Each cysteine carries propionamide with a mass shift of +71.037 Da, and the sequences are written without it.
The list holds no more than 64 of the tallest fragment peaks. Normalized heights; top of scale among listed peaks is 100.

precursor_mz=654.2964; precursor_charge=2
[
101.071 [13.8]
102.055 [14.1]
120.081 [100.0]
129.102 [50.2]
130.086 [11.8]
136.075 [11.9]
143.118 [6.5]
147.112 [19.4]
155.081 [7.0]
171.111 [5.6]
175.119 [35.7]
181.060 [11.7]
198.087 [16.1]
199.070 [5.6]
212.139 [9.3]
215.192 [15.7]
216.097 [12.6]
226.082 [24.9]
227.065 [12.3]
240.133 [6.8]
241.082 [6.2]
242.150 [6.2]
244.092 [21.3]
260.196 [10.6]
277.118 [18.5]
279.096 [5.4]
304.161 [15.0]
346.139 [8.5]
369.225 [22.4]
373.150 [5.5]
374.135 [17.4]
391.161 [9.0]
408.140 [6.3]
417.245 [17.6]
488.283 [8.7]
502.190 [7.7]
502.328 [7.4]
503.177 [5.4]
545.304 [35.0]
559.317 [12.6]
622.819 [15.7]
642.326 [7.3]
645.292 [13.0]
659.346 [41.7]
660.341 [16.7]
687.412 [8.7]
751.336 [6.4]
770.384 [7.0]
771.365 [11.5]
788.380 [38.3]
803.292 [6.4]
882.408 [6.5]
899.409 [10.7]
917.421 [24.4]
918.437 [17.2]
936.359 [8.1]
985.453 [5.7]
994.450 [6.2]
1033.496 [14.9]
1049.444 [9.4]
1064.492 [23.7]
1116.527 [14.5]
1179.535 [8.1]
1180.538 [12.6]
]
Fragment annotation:
175.119: y1
304.161: y2
417.245: y3
488.283: y4
545.304: y5
659.346: y6
788.380: y7
917.421: y8
1064.492: y9
1179.535: y10
244.092: b2
391.161: b3
642.326: y6-NH3
770.384: y7-H2O
771.365: y7-NH3
226.082: b2-H2O
227.065: b2-NH3
373.150: b3-H2O
374.135: b3-NH3
502.190: b4-H2O
503.177: b4-NH3
803.292: b7-NH3
101.071: a1
216.097: a2
645.292: precursor-H2O++
242.150: internal-GAL
277.118: internal-FE
102.055: Imm-E
120.081: Imm-F
Rank 1: QDFEENGALER (confidence 0.99)
Modified residues: none
Monoisotopic mass: 1306.5790 Da
Intensity explained: 58%
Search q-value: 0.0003
From protein: Vacuolar proton pump subunit B (PANT1444_LOCUS3517, A0A7S0E5A3)
Precursor neutral mass: 1306.578 Da
Residues whose order the peaks leave open: none

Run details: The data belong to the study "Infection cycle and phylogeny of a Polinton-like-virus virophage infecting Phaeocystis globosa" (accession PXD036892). Sample details: method: Q Exactive HF. The enzyme used for digestion was trypsin. Ions fragmented via HCD.